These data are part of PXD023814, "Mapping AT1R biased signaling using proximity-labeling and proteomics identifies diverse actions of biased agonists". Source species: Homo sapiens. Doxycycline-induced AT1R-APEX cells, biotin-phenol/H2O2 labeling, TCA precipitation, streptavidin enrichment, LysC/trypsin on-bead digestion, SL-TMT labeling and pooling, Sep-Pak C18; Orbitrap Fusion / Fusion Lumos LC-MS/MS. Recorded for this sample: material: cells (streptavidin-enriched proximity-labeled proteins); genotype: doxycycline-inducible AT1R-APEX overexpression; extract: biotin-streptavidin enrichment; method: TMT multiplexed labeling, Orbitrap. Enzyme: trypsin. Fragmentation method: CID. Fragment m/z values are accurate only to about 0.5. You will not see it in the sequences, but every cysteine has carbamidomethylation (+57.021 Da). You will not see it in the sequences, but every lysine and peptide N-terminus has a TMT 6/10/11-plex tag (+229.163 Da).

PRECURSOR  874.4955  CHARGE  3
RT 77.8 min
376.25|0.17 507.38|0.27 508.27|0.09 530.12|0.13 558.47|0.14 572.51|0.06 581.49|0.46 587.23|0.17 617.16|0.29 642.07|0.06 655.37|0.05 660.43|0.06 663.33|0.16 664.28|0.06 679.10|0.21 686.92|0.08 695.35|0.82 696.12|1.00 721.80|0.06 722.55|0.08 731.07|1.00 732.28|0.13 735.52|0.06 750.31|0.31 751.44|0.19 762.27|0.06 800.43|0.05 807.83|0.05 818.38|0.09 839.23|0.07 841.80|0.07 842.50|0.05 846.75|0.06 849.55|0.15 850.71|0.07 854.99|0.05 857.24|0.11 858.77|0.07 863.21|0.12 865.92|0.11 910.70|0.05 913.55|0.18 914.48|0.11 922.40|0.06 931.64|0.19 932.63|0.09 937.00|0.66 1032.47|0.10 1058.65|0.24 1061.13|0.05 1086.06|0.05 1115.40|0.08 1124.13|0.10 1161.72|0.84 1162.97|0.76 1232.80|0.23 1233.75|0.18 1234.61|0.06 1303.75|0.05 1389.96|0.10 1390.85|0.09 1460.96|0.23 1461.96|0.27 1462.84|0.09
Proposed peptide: LFAAVSITTGQAAPSQVSGVMK (prob. 0.99)
Modifications: only the fixed ones; Formula: C111[13C]8H199N27[15N]2O34S; Theoretical neutral mass: 2620.4664 Da; Error: -0.7 ppm; Protein: Ephrin type-A receptor 7 (EPHA7, Q15375); Observed mass: 2620.465 Da; Order not fixed by the main ion series: L1-S6, T8-Q11, P14-Q16, G19-V20
Labelled peaks: y1 = 376.25; y2 = 507.38; y2 isotope = 508.27; y9++ = 581.49; y10++ = 617.16; y4 = 663.33; y4 isotope = 664.28; b12++ = 695.35; b13++ = 731.07; y5 = 750.31; y5 isotope = 751.44; b6-H2O = 800.43; b6 = 818.38; y6 = 849.55; y6 isotope = 850.71; b7-H2O = 913.55; b7-H2O isotope = 914.48; b7 = 931.64; b7 isotope = 932.63; b17++ = 937.00; y9 = 1161.72; y10 = 1232.80; y10 isotope = 1233.75; y11 = 1303.75; b12 = 1389.96; b12 isotope = 1390.85; b13 = 1460.96